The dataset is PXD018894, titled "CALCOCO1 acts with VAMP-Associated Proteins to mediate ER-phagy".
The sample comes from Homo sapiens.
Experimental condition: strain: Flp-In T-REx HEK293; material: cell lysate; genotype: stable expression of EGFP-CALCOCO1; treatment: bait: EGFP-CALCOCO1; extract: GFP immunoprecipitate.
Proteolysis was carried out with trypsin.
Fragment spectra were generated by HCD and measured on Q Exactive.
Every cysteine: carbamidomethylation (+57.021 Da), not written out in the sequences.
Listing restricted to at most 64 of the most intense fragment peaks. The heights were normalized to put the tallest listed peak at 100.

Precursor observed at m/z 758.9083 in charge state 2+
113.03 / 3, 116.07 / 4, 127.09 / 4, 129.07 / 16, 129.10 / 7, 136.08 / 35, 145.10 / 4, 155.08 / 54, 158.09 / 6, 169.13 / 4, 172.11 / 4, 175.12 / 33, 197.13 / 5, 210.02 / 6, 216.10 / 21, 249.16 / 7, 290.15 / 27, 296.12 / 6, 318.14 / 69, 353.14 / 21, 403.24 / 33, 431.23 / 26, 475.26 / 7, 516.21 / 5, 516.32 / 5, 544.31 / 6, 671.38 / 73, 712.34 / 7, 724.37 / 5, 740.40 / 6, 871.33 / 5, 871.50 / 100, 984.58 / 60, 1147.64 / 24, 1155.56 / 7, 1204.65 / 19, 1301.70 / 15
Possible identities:
1. TNPGYLLSPVTAQR [almost certain, 99%]
Modified residues: none
Formula: C67H109N19O21
Calculated monoisotopic mass: 1515.8045 Da
Explained intensity: 76%
Bond coverage: 7 of 13
Source protein: Phosphatidylinositol 4-phosphate 3-kinase C2 domain-containing subunit alpha (PIK3C2A, O00443)
Position in protein: 402-415
Organism: Homo sapiens
Observed mass: 1515.802 Da
Order taken from the database: T1-N2, P3-G4, L7-S8, P9-V10, T11-Q13
Fragment assignments: y1+ (175.12); y4+ (475.26); y6+ (671.38); y8+ (871.50); y9+ (984.58); y10+ (1147.64); b2+ (216.10); y1-NH3+ (158.09); y7-H2O+ (740.40); b3-NH3+ (296.12); b4-NH3+ (353.14); b5-NH3+ (516.21); internal-PG-CO (127.09); internal-PG (155.08); internal-PV-CO (169.13); internal-PV (197.13); internal-PGY (318.14); internal-PGYL (431.23); internal-PGYLL (544.31); Y immonium (136.08)